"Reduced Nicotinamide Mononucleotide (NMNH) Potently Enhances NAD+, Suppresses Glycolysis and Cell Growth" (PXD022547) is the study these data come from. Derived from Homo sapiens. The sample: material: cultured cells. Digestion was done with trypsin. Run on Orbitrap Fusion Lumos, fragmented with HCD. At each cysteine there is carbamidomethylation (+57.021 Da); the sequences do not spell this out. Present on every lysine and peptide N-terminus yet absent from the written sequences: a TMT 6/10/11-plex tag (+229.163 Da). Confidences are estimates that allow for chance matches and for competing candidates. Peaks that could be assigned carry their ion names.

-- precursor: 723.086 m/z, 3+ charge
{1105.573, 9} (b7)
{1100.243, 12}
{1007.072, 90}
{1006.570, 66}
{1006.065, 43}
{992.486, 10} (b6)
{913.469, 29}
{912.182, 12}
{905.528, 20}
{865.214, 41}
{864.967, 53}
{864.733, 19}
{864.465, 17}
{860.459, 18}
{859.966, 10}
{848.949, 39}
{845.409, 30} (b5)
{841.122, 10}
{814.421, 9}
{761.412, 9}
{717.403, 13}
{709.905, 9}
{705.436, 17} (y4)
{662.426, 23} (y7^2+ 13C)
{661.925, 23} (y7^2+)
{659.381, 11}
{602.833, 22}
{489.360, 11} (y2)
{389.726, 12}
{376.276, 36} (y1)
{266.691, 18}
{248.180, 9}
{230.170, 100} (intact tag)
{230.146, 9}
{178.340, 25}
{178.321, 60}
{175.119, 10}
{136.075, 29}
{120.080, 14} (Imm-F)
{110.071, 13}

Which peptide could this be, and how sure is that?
{"ELEEDFIKSELK": "99%"}

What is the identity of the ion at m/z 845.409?
m/z 845.409 corresponds to b5, i.e. the first 5 residues (ELEED), charge 1+.